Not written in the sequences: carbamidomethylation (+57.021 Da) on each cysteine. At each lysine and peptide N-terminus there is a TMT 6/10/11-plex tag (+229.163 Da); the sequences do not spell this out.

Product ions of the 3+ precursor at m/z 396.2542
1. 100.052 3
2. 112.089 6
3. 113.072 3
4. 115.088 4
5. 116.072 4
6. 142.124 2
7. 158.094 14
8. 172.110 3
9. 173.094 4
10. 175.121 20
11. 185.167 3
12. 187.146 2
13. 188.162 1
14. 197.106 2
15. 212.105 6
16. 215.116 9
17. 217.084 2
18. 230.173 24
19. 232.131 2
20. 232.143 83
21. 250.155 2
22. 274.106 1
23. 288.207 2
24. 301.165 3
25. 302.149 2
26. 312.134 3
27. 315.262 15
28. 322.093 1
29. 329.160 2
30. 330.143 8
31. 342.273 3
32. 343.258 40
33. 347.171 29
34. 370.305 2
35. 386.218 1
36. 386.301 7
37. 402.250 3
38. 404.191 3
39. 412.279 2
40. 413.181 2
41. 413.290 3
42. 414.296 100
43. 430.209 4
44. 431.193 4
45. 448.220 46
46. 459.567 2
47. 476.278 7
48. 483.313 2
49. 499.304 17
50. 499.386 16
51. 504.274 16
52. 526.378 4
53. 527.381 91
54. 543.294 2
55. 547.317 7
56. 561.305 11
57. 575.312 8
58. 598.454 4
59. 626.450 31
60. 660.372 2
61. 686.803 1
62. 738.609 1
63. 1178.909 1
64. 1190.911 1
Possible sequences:
- IALVITDGR, probability 99%
Mods: only the fixed ones | Monoisotopic mass: 1185.7284 Da | Error: +10.4 ppm | Intensity explained: 80% | Order not fixed by the main ion series: none
Matched peaks: 112.089 -> immonium R-NH3, 158.094 -> y1-NH3, 175.121 -> y1, 215.116 -> y2-NH3, 217.084 -> int TD, 230.173 -> cleaved tag, 232.143 -> y2, 274.106 -> int TDG, 315.262 -> a1, 329.160 -> y3-H2O, 330.143 -> y3-NH3, 343.258 -> b1, 347.171 -> y3, 386.301 -> a2, 414.296 -> b2, 430.209 -> y4-H2O, 431.193 -> y4-NH3, 448.220 -> y4, 499.386 -> a3, 527.381 -> b3, 543.294 -> y5-H2O, 561.305 -> y5, 598.454 -> a4, 626.450 -> b4, 660.372 -> y6

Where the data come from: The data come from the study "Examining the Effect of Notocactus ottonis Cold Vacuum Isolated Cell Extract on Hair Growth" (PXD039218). Protein cleavage by trypsin. The mass spectrometer used was Q Exactive, with HCD as the fragmentation method.